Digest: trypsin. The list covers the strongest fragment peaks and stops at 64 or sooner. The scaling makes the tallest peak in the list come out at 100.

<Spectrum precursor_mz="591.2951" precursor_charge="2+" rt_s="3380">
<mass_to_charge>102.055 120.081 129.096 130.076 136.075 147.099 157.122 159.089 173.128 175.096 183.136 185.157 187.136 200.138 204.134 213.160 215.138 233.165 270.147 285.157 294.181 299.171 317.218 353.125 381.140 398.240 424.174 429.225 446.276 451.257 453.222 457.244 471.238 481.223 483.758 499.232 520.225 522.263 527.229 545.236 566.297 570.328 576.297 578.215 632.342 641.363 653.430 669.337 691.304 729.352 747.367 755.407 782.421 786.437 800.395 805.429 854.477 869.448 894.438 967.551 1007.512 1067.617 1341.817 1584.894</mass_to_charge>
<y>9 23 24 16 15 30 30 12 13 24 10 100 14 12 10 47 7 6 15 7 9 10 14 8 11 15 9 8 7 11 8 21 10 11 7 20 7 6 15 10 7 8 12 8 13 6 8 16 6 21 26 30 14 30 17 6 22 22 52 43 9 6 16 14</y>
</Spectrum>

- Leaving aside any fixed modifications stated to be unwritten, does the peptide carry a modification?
  No modification to report.

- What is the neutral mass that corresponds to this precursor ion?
  In daltons, 1180.576, from (m/z − 1.00728) × 2.

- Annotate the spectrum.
  102.055 [Imm-E] | 120.081 [Imm-F] | 159.089 [Imm-W] | 204.134 [y2] | 270.147 [b3-18] | 317.218 [y3] | 632.342 [y5] | 729.352 [y6-18] | 747.367 [y6] | 894.438 [y7] | 1007.512 [y8]

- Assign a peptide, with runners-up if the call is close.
  * SSIFDWELGK (prob. 99%)

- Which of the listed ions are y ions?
  y2, y3, y5, y6, y7 and y8.

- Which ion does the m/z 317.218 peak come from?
  The peak at m/z 317.218 is the ion y3, which here means the last 3 residues (LGK), charge 1+.

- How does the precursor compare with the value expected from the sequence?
  A theoretical m/z of 591.2955 puts the error at -0.7 ppm.

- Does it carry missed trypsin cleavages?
  No missed cleavages.